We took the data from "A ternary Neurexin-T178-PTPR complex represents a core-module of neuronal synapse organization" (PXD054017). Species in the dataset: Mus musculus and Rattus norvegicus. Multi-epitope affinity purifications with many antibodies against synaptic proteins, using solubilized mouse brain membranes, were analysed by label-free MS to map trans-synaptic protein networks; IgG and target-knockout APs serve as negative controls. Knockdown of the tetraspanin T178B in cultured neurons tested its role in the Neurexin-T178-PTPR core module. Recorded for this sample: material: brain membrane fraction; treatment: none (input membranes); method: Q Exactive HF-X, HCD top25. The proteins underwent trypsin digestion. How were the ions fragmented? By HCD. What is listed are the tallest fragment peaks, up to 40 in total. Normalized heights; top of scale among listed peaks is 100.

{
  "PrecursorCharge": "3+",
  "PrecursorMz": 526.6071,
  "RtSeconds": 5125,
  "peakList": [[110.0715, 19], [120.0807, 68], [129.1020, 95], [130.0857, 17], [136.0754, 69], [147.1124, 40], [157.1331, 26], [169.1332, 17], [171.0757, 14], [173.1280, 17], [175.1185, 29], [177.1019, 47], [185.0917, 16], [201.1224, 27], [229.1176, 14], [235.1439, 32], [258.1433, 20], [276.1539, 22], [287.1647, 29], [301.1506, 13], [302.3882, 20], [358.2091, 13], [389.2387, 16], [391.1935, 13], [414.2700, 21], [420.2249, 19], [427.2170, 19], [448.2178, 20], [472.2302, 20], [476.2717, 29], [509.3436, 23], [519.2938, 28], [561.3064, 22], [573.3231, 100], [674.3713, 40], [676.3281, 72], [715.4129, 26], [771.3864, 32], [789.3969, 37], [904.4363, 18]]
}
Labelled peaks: 573.32 = y5; 129.10 = y1-H2O; 676.33 = b6; 120.08 = immonium F; 177.10 = a2; 147.11 = y1; 674.37 = y6; 789.40 = p^2; 287.16 = y5^2; 476.27 = y4; 201.12 = internal SI; 561.31 = b5; 276.15 = y2; 258.14 = y2-H2O; 448.22 = b4; 420.22 = a4; 427.22 = internal LDTP; 904.44 = b8; 130.09 = y1-NH3; 173.13 = internal SI-CO; 389.24 = y3; 185.09 = internal PS; 229.12 = internal DL; 391.19 = internal FKD
Best hit: GFKDLDLDTPSIEK, probability 0.99
Theoretical neutral mass: 1576.7985 Da; Mass error: +0.6 ppm; Matched intensity: 67%; Neutral mass: 1576.799 Da; Residues whose order the peaks leave open: G1-D4, L7-D8